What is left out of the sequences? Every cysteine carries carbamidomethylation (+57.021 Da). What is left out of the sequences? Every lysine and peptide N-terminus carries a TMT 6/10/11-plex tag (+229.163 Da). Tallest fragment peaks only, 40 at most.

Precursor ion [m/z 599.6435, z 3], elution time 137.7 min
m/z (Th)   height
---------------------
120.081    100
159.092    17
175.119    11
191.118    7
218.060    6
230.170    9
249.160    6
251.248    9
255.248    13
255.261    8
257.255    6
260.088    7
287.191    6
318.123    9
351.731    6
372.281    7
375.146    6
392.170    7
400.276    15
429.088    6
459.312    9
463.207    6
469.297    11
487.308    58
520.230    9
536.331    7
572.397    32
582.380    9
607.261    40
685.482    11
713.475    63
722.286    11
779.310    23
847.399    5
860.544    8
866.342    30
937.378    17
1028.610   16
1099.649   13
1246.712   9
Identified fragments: 175.12: y1 +R; 392.17: y3 +GC; 463.21: y4 +A; 520.23: y5 +G; 607.26: y6 +S; 722.29: y7 +D; 779.31: y8 +G; 866.34: y9 +S; 937.38: y10 +A; 287.19: b1 +G; 400.28: b2 +I; 487.31: b3 +S; 713.48: b5 +LL; 860.54: b6 +F; 318.12: y2-NH3; 375.15: y3-NH3; 469.30: b3-H2O; 582.38: b4-H2O; 372.28: a2; 459.31: a3; 685.48: a5; 218.06: int(GC); 260.09: int(SGD); 120.08: imm(F); 230.17: whole tag
Leading candidate: GISLLFASGDSGAGCR (99%)
PTMs: only the fixed ones
Calculated mass: 1795.9090 Da
Precursor error: -0.2 ppm
Bonds covered: 13 of 15
From protein: Tripeptidyl-peptidase 1 (A0A3Q2CT23)
Organism: Cyprinodon variegatus
Observed mass: 1795.909 Da

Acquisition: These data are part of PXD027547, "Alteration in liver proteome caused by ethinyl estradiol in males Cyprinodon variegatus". The sample under study is from Cyprinodon variegatus. Sample conditions: run type: fraction series; material: liver; sex: male; TMT mix: 5 ethinyl estradiol 100 ng/L pools and 5 solvent control (DMSO) pools; time: 7 days exposure. The proteins underwent trypsin digestion. Data acquired on LTQ Orbitrap Elite.